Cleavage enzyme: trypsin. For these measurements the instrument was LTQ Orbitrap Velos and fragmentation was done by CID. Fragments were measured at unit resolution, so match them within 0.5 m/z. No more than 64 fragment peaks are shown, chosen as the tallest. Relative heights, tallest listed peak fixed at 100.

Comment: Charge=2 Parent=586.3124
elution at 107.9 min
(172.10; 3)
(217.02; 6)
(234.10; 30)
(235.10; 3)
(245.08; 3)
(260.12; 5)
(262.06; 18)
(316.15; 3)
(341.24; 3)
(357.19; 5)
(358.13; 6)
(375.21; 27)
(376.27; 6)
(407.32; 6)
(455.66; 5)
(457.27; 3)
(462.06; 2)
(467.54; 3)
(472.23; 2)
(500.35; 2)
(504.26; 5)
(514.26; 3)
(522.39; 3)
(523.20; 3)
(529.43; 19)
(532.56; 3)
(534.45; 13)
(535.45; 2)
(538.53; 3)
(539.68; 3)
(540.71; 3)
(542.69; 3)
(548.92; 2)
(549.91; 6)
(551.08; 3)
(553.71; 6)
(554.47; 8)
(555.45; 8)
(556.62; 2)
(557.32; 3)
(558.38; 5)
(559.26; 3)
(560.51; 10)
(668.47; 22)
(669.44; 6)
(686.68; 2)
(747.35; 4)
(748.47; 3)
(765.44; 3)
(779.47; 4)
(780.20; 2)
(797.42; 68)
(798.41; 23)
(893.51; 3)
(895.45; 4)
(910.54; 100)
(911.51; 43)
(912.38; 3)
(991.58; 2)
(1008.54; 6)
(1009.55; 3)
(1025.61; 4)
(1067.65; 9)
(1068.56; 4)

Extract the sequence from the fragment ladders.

A neutral mass of 1170.610 Da follows from the precursor at m/z 586.3124 with charge 2+.

Beginning at water plus a proton (19.018), read the y ions from the C-terminus:
y2 260.12: +241.10 = a mass that would fit K/Q + L/I
y3 407.32: +147.20 = F
y4 554.47: +147.15 = F
y5 668.47: +114.00 = N
y6 797.42: +128.95 = E
y7 910.54: +113.12 = L/I
End of the y ladder to MH+: 261.08 = a mass that would fit C(+57.02) + T, or F + N, or M(+15.99) + N

b series | from N-terminus | start H+ (1.007):
b2 262.06: +261.05 = a mass that would fit C(+57.02) + T, or F + N, or M(+15.99) + N
b3 375.21: +113.15 = L/I
b4 504.26: +129.05 = E
b6 765.44: +261.18 = a mass that would fit C(+57.02) + T, or F + N, or M(+15.99) + N
b8 1025.61: +260.17 = a mass that would fit E + M, or F + L/I, or L/I + M(+15.99), or P + Y
Taking water and the last b ion from MH+ leaves 128.00 = K/Q

From b 1025.61, y 260.12 and the neutral mass: 113.11 = L/I

These singly charged ions give only part of the sequence: [261.05]LENFFL(K/Q). I and L are not distinguished.

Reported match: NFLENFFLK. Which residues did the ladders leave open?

The gap of 261.05 is NF, calculated 261.111.
Peptide mass: 1170.607 Da (calculated).

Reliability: confident
Fragment assignments:
ion	m/z
y2	260.12
y3	407.32
y4	554.47
y5	668.47
y6	797.42
y7	910.54
y8(2+)	529.43
b2	262.06
b3	375.21
b4	504.26
b6	765.44
b8	1025.61
y6-18	779.47
y7-17	893.51
b2-17	245.08
b3-18	357.19
b3-17	358.13
b6-18	747.35
b7-17	895.45
b8-17	1008.54
a2	234.10
b3 M+1	376.27
y5 M+1	669.44
y6 M+1	798.41
y7 M+1	911.51
b8-17 M+1	1009.55